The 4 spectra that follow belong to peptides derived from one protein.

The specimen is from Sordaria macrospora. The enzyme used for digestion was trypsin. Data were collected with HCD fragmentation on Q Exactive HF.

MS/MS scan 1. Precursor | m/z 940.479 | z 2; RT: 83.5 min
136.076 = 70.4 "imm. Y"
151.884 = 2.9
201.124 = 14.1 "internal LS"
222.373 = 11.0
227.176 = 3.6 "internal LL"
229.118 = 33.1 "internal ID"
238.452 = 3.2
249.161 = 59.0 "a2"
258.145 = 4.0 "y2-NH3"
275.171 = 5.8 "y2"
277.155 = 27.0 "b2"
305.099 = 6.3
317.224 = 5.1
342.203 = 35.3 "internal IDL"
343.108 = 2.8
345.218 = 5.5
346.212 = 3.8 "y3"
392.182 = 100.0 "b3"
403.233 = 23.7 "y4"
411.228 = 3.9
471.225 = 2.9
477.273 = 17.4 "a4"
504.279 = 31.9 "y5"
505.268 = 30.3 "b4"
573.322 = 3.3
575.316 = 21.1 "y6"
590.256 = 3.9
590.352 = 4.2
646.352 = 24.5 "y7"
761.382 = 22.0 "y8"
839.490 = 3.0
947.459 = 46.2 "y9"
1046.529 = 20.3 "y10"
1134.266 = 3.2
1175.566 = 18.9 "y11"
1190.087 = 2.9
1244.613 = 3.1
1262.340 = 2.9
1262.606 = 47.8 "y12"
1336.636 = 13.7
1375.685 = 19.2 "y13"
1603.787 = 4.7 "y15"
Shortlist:
- YIDLLSEVWDAATGAQK [99%]

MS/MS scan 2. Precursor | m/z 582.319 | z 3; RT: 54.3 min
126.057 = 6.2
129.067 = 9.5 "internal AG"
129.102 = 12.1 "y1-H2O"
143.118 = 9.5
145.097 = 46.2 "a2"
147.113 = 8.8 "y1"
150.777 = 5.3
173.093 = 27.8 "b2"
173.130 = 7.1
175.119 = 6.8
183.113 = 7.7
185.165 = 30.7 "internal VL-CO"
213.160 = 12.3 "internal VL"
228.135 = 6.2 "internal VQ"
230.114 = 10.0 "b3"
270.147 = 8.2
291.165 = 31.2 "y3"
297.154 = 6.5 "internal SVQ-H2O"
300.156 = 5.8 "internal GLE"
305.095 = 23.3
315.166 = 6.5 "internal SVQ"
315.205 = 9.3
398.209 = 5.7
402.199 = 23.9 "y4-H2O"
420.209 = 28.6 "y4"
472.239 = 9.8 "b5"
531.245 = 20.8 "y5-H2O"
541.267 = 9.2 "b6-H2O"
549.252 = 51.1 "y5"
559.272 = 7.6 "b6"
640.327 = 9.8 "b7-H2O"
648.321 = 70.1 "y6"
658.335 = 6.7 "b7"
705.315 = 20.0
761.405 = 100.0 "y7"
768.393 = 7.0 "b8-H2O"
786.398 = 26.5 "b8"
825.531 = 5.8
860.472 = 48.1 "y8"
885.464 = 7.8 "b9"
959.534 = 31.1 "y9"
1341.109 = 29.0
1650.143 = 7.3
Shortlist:
- TAGLESVQVVLVEEGSK [99%]

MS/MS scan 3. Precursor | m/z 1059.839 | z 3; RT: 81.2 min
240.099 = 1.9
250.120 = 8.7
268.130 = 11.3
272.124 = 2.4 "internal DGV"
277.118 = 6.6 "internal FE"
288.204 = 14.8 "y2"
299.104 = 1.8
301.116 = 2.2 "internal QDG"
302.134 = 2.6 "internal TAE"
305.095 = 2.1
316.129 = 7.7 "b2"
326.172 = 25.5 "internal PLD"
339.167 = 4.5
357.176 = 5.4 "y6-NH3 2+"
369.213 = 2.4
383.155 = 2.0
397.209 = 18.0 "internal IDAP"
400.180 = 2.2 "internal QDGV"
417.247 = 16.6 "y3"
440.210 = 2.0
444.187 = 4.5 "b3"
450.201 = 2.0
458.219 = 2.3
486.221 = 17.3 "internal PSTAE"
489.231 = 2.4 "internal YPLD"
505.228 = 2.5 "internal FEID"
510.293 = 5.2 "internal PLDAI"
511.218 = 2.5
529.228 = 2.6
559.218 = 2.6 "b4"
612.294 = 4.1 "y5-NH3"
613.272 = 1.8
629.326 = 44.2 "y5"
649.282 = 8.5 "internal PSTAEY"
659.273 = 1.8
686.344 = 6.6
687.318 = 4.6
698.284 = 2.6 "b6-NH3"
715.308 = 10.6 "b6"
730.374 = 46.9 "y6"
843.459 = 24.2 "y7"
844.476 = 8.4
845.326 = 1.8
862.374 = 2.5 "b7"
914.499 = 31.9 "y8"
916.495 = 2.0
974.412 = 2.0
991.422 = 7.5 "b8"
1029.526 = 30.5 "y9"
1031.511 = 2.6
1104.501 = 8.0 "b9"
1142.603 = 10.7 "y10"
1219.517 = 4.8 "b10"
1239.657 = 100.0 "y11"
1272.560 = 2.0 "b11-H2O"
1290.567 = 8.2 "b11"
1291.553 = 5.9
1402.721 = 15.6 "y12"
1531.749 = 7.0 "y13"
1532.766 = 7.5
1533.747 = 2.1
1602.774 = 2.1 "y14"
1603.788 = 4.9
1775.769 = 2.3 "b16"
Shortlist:
- WEQDGVFEIDAPSTAEYPLDAITPDELR [99%]

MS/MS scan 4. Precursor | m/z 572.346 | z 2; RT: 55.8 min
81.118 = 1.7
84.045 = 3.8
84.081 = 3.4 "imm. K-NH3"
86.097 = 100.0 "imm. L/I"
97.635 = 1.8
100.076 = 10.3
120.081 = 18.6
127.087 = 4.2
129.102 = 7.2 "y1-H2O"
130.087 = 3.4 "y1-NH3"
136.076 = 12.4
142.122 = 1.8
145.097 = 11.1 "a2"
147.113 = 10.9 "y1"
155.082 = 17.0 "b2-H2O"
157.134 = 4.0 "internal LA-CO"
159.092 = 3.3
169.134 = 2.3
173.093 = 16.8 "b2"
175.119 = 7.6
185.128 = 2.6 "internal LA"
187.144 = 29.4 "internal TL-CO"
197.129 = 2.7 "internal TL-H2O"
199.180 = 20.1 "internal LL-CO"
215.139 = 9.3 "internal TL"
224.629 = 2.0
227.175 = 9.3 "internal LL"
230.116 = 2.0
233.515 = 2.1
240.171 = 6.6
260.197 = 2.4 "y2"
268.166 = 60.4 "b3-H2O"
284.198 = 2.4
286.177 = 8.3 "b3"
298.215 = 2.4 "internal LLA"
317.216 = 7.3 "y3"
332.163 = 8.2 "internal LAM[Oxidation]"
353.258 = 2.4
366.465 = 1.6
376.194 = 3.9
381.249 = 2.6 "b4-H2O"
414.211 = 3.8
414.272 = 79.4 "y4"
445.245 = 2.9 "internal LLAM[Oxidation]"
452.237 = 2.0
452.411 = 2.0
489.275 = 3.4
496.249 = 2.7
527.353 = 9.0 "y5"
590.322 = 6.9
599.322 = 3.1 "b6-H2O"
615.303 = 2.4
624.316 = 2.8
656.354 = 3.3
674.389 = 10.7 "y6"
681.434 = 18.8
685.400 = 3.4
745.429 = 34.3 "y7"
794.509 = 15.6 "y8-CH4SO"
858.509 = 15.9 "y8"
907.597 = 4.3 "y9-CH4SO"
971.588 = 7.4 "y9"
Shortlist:
- ATLLAM[Oxidation]IPGLK [99%]

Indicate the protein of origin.
leucine--tRNA ligase (SMACR_08166, A0A8S8ZKG9).

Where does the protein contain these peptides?
WEQDGVFEIDAPSTAEYPLDAITPDELR (44-71), YIDLLSEVWDAATGAQK (997-1013), ATLLAMIPGLK (1063-1073), TAGLESVQVVLVEEGSK (1075-1091).

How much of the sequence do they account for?
6%, that is 73 of 1125 residues.